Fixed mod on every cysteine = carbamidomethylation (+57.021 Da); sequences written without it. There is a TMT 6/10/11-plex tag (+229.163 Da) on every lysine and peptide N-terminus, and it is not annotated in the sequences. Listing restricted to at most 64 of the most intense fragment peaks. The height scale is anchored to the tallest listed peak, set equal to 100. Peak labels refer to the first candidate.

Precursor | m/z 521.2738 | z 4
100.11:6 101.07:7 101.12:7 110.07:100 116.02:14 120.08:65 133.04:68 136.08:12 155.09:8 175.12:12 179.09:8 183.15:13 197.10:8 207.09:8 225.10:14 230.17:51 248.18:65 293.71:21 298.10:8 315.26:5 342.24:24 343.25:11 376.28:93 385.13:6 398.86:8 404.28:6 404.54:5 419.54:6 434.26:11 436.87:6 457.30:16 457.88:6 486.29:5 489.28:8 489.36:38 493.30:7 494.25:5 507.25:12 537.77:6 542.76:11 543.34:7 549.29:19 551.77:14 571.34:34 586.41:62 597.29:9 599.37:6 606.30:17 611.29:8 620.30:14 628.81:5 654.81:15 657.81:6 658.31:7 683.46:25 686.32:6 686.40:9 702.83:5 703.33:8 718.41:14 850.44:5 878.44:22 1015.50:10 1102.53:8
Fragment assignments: 376.28 is y(1); 489.36 is y(2); 586.41 is y(3); 293.71 is y(3)^2+; 683.46 is y(4); 342.24 is y(4)^2+; 343.25 is b(1); 457.30 is b(2); 571.34 is b(3); 718.41 is b(4); 878.44 is b(5); 1015.50 is b(6); 1102.53 is b(7); 551.77 is b(7)^2+; 620.30 is b(8)^2+; 542.76 is b(7)-H2O^2+; 611.29 is b(8)-H2O^2+; 315.26 is a(1); 543.34 is a(3); 850.44 is a(5); 197.10 is internal HS-CO; 207.09 is internal HS-H2O; 225.10 is internal HS; 298.10 is internal CH; 385.13 is internal CHS; 110.07 is immonium H; 120.08 is immonium F; 133.04 is immonium C(cam); 230.17 is intact tag
Leading candidate: INNFCHSHCPPIK, probability 99%
Calculated mass: 2081.0705 Da; Cleavages seen: 12 of 12; Taxon: Mus musculus; Neutral mass: 2081.066 Da

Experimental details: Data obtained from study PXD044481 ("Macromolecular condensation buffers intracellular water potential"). The material is from Mus musculus. Protease for the digest: trypsin. Spectra from Q Exactive, fragmentation method HCD.